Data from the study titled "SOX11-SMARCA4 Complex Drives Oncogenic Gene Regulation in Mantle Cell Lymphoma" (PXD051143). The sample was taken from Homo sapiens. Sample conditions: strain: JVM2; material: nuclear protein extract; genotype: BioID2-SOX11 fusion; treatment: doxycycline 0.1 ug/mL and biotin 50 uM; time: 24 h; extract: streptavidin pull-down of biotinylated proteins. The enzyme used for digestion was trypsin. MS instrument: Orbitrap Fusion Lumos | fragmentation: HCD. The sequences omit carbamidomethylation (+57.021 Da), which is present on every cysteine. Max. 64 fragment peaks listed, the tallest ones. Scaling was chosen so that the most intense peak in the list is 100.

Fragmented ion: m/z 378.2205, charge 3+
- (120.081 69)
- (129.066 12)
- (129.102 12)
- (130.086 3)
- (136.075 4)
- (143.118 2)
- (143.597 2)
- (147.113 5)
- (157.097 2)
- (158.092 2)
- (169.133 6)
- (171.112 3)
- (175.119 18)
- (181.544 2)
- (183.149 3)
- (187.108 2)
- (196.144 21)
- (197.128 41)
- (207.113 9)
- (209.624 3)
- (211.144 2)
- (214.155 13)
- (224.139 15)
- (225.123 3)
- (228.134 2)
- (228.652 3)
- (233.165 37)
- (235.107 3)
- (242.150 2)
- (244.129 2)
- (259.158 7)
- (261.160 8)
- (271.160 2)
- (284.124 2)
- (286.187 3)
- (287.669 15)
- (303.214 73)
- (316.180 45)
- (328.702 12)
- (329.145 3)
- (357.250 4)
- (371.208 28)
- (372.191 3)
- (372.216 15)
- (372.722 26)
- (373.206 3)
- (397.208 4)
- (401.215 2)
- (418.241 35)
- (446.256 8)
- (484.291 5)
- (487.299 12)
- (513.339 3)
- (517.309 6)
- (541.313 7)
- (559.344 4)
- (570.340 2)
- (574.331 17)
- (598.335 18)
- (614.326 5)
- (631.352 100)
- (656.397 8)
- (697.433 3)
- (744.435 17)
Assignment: QIFLGGVDKR
Conf.: firm
Could also be: -
PTMs: none; Precursor mass error: -0.3 ppm; Bond coverage: 8 of 9; Protein match: ADP/ATP translocase 2 (SLC25A5, P05141); Organism: Homo sapiens; Precursor neutral mass: 1131.640 Da; Stretches of unproven order: Q1-I2
Annotated peaks: F immonium = 120.081, internal-GV-CO = 129.102, internal-LG-CO = 143.118, y2-NH3²⁺ = 143.597, internal-GV = 157.097, y1-NH3 = 158.092, internal-LG = 171.112, y1 = 175.119, y3²⁺ = 209.624, a2 = 214.155, b2-H2O = 224.139, b2-NH3 = 225.123, internal-LGG = 228.134, internal-IF-CO = 233.165, b2 = 242.150, internal-DK = 244.129, y4²⁺ = 259.158, internal-IF = 261.160, y2-NH3 = 286.187, y5²⁺ = 287.669, y2 = 303.214, y6²⁺ = 316.180, internal-GGVD = 329.145, b3-H2O = 371.208, b3-NH3 = 372.191, parent-H2O³⁺ = 372.216, y7²⁺ = 372.722, y3-NH3 = 401.215, y3 = 418.241, y8²⁺ = 446.256, b4-H2O = 484.291, y4 = 517.309, b5-H2O = 541.313, y5 = 574.331, b6-H2O = 598.335, y6-NH3 = 614.326, y6 = 631.352, y7 = 744.435